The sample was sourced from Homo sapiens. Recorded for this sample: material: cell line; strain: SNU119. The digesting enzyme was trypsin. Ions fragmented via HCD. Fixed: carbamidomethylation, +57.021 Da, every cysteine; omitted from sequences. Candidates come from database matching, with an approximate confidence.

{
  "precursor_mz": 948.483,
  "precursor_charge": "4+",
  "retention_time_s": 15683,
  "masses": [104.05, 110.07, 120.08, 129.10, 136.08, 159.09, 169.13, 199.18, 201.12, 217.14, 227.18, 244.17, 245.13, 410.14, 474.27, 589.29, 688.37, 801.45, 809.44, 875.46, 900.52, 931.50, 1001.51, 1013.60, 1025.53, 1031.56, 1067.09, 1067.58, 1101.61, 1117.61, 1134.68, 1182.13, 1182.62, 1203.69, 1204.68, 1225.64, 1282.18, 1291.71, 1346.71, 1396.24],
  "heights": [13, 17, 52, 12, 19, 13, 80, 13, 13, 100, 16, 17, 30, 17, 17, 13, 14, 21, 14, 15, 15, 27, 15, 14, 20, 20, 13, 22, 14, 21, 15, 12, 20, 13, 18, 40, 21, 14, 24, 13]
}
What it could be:
1) IMSGESTFFVELSETASILMHATAHSLVLVDELGR: confident, 99%
Elemental formula: C167H268N42O54S2
Matched intensity: 70%
Species: Homo sapiens
Observed mass: 3789.903 Da
Order taken from the database: I1-M2, S3-F9, S17-I18, L19-M20, H21-S26, E32-R35
Assigned peaks: y4 at 474.27 | y5 +D at 589.29 | y6 +V at 688.37 | y7 +L at 801.45 | y8 +V at 900.52 | y9 +L at 1013.60 | y15 2+ at 809.44 | y17 2+ +LM at 931.50 | y19 2+ +SI at 1031.56 | y20 2+ +A at 1067.09 | y21 2+ +T at 1117.61 | y22 2+ +E at 1182.13 | y23 2+ +S at 1225.64 | y24 2+ +L at 1282.18 | y25 2+ +E at 1346.71 | y26 2+ +V at 1396.24 | b2 +IM at 245.13 | y12-NH3 at 1291.71 | a2 at 217.14 | internal IL-CO at 199.18 | internal LS at 201.12 | internal IL at 227.18 | immonium M at 104.05 | immonium H at 110.07 | immonium F at 120.08 | y20 2+ isotope at 1067.58 | y22 2+ isotope at 1182.62